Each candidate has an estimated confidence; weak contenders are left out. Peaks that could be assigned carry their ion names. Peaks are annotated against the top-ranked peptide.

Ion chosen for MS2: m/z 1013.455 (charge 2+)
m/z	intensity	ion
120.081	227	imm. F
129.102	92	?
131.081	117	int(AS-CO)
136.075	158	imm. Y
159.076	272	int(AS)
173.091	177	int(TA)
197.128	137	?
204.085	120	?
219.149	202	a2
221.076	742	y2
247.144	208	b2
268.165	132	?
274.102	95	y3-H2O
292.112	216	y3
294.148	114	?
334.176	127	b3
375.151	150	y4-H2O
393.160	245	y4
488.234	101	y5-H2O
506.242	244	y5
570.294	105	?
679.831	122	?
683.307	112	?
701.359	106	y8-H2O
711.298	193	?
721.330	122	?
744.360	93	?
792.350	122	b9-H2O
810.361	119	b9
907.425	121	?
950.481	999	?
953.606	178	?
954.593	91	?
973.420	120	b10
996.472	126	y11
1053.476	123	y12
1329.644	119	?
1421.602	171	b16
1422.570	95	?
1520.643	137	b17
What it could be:
#1 FVSSSSSGAYGGGYGGVLTASD	90%
PTMs: none | Chemical formula: C87H128N22O34 | Calculated monoisotopic mass: 2024.8963 Da | Backbone bonds with an ion: 10 of 21 | Precursor neutral mass: 2024.895 Da | Residues the ladder does not order: F1-V2, S4-A9, G12-G16, S21-D22

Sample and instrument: The sample is from Homo sapiens. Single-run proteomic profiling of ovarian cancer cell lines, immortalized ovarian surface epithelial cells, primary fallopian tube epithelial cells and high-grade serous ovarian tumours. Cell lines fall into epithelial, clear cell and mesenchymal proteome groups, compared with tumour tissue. Sample conditions: material: primary fallopian tube epithelial cells. Acquired with HCD fragmentation.